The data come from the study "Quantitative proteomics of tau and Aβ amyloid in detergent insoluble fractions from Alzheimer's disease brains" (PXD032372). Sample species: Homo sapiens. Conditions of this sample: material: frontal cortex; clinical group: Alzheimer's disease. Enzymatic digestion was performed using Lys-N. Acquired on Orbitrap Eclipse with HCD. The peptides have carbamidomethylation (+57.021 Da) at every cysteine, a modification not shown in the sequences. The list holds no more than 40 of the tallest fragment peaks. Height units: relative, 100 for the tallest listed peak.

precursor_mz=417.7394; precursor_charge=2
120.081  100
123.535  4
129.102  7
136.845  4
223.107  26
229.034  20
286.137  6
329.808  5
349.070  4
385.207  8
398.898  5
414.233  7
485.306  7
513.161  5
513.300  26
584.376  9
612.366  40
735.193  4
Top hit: KDGLVVFG, probability 85% or KALEAVFG, probability 5%
Chemical formula: C39H63N9O11 | Error: -0.5 ppm | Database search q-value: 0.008 | From protein: Secernin-1 (SCRN1, Q12765) | Observed mass: 833.464 Da | Order not fixed by the main ion series: K1-L4, F7-G8
Peak annotations for the leading candidate:
120.081  100 immonium F
123.535  4 unassigned
129.102  7 unassigned
136.845  4 unassigned
223.107  26 y2
229.034  20 unassigned
286.137  6 internal DGL
329.808  5 unassigned
349.070  4 unassigned
385.207  8 internal DGLV
398.898  5 unassigned
414.233  7 b4
485.306  7 a5
513.161  5 unassigned
513.300  26 b5
584.376  9 a6
612.366  40 b6
735.193  4 unassigned